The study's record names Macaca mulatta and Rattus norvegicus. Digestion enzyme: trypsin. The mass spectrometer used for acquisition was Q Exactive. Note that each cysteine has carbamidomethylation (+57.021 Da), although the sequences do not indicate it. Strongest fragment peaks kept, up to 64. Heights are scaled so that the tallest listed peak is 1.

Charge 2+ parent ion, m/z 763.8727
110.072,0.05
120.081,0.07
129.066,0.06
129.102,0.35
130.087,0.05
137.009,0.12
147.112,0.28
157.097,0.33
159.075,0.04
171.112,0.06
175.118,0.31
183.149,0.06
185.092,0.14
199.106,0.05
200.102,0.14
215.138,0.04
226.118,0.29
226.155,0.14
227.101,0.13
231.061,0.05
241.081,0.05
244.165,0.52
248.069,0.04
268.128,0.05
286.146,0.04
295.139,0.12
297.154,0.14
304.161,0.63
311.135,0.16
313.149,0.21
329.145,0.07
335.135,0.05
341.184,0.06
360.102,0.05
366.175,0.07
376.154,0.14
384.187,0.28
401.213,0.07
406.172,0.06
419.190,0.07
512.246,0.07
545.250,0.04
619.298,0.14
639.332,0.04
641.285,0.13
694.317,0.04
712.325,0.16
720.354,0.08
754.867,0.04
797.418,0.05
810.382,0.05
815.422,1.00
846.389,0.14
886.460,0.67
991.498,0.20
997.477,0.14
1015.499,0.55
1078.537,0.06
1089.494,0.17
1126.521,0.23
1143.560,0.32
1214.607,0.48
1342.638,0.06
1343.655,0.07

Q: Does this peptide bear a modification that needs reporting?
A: No modification to report.

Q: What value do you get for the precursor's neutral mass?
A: Using (m/z − 1.00728) × 2, the mass is 1525.731 Da.

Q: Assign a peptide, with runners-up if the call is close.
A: SPQAQEAPVSIDER (prob. 99%)

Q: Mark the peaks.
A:
- 157.097: a2+
- 175.118: y1+
- 185.092: b2+
- 200.102: internal-QA
- 226.118: internal-PQ
- 286.146: y2-H2O+
- 295.139: b3-H2O+
- 297.154: internal-PQA
- 304.161: y2+
- 311.135: internal-AQE-H2O
- 313.149: b3+
- 329.145: internal-AQE
- 366.175: b4-H2O+
- 384.187: b4+
- 419.190: y3+
- 512.246: b5+
- 619.298: y5+
- 641.285: b6+
- 694.317: b7-H2O+
- 712.325: b7+
- 720.354: y13++
- 754.867: prec-H2O++
- 797.418: y7-H2O+
- 815.422: y7+
- 886.460: y8+
- 997.477: y9-H2O+
- 1015.499: y9+
- 1126.521: y10-NH3+
- 1143.560: y10+
- 1214.607: y11+
- 1342.638: y12+

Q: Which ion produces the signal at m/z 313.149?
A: Ion: b3+. m/z: 313.149. Corresponds to the first 3 residues (SPQ), charge 1+.